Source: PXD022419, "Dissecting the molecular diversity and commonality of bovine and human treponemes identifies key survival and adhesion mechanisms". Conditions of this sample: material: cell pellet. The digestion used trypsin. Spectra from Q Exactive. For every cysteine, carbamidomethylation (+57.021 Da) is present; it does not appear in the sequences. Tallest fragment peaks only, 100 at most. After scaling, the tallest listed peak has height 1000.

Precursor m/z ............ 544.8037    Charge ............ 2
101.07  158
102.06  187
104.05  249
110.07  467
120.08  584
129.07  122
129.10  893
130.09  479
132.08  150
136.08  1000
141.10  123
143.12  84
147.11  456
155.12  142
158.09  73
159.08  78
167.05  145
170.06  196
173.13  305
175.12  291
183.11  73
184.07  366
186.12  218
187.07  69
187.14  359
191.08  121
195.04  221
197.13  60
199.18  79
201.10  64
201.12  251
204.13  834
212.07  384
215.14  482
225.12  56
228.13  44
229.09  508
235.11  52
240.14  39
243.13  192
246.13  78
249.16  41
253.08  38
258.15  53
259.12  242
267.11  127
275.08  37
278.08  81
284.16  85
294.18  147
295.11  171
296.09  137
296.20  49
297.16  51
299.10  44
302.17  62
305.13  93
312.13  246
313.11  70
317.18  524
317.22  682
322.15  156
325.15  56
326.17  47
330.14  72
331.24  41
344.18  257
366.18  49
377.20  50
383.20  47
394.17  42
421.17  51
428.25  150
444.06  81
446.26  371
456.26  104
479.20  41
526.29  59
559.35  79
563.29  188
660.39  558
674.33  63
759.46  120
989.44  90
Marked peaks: y1 +K (147.11), y2 +G (204.13), y3 +L (317.22), y4 +E (446.26), y5 +I (559.35), y6 +T (660.39), y7 +V (759.46), b2 +NN (229.09), b3 +T (330.14), y1-H2O (129.10), y1-NH3 (130.09), y2-H2O (186.12), y4-H2O (428.25), b2-NH3 (212.07), b3-H2O (312.13), b3-NH3 (313.11), a2 (201.10), int(TVT-H2O) (284.16), int(TVT) (302.17), int(TIE-H2O) (326.17), int(TIE) (344.18), imm E (102.06)
Sequences that fit:
#1 NNTVTIELGK (almost certain)
Modifications: none | Molecular formula: C46H81N13O17 | Calculated mass: 1087.5873 Da | Explained intensity: 41% | Bonds covered: 8 of 9 | Source protein: Uncharacterized protein (HMPREF9195_00178, A0AA87TG26)